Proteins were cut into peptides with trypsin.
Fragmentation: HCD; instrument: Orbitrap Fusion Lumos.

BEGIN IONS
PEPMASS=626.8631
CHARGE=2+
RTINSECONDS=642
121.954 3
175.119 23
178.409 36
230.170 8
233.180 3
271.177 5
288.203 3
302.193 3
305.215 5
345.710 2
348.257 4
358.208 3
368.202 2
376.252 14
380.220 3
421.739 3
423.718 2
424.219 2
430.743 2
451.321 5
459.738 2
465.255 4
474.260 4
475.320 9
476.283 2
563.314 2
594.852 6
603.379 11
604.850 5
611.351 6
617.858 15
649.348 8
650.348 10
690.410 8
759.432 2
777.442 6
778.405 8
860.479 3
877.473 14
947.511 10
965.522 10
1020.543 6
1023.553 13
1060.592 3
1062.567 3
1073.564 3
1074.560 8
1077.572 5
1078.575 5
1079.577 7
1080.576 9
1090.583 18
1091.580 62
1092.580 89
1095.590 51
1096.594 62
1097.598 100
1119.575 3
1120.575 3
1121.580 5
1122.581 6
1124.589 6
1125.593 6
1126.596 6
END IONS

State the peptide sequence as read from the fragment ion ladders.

Given a precursor m/z of 626.8631 and a charge of 2+, the neutral mass equals 1251.712 Da.

Reading the y ions from the C-terminus, with water plus a proton (19.018) as the start:
y1 175.119: +156.101 = R
y2 288.203: +113.084 = L/I
y4 476.283: +188.080 = possibly G + M, or S + T (order not shown)
y5 563.314: +87.031 = S
y6 650.348: +87.034 = S
y7 778.405: +128.057 = Q
y8 877.473: +99.068 = V
Intact peptide (MH+) less the final y ion: 375.25 = A with the terminal +304.21

b fragments, read from the N-terminus, starting with one proton (1.007):
b1 376.252: +375.245 = A with the terminal +304.21
b2 475.320: +99.068 = V
b3 603.379: +128.059 = Q
b4 690.410: +87.031 = S
b5 777.442: +87.032 = S
b7 965.522: +188.080 = possibly G + M, or S + T (order not shown)
Taking water and the last b ion from MH+ leaves 269.19 = possibly L/I + R (order not shown)

Reading, N- to C-terminus: [TMTpro]-AVQSS[188.080]LR (unresolved stretches are given as masses). Leu and Ile weigh the same, so both are written L.

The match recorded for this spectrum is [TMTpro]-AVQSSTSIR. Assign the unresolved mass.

188.080: TS, 188.080 by calculation
The peptide's calculated mass is 1251.711 Da.

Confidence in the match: confident, 99%
Annotated peaks: 175.119 is y(1); 271.177 is y(2)-NH3; 288.203 is y(2); 305.215 is tag ion; 348.257 is a(1); 358.208 is y(3)-NH3; 376.252 is b(1); 475.320 is b(2); 476.283 is y(4); 563.314 is y(5); 603.379 is b(3); 617.858 is precursor-H2O++; 650.348 is y(6); 690.410 is b(4); 759.432 is b(5)-H2O; 777.442 is b(5); 778.405 is y(7); 860.479 is b(6)-H2O; 877.473 is y(8); 947.511 is b(7)-H2O; 965.522 is b(7); 1060.592 is b(8)-H2O